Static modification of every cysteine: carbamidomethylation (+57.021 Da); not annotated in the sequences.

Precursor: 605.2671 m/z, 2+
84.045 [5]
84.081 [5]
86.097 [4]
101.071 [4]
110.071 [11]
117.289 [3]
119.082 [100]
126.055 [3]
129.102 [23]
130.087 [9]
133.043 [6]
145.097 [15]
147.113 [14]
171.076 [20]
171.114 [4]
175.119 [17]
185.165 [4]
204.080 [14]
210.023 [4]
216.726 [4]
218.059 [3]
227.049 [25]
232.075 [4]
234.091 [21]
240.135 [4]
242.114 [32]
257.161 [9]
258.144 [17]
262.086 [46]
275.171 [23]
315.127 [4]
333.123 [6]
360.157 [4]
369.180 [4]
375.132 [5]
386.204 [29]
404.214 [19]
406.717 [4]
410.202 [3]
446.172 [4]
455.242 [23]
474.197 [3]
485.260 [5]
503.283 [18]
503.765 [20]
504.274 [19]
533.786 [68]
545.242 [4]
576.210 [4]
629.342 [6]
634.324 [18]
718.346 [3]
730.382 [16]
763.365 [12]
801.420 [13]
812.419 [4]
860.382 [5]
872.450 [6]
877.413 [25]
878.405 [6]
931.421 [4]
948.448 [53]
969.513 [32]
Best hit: TCANEMVEQK, 99%
Molecular formula: C47H80N14O19S2 | Calculated monoisotopic mass: 1208.5166 Da | Share of listed intensity explained: 43% | Protein: Lipoprotein (FRAAL0391, Q0RTN2) | Taxon: Frankia alni | Residues whose order the peaks leave open: T1-C2
Fragment annotation: 147.113 = y1+ +K; 275.171 = y2+ +Q; 404.214 = y3+ +E; 503.283 = y4+ +V; 634.324 = y5+ +M; 763.365 = y6+ +E; 877.413 = y7+ +N; 948.448 = y8+ +A; 262.086 = b2+ +TC; 333.123 = b3+ +A; 576.210 = b5+ +NE; 129.102 = y1-H2O+; 130.087 = y1-NH3+; 257.161 = y2-H2O+; 258.144 = y2-NH3+; 386.204 = y3-H2O+; 860.382 = y7-NH3+; 931.421 = y8-NH3+; 234.091 = a2+; 360.157 = int EMV; 375.132 = int NEM; 446.172 = int ANEM; 84.045 = E-H2O immonium; 84.081 = K-NH3 immonium; 101.071 = Q immonium; 133.043 = C(cam) immonium

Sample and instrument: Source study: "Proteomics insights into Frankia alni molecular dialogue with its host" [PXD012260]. The sample was obtained from Frankia alni ACN14a. Sample details: strain: ACN14a. Proteins were proteolysed with trypsin. What were the spectra measured on? Q Exactive.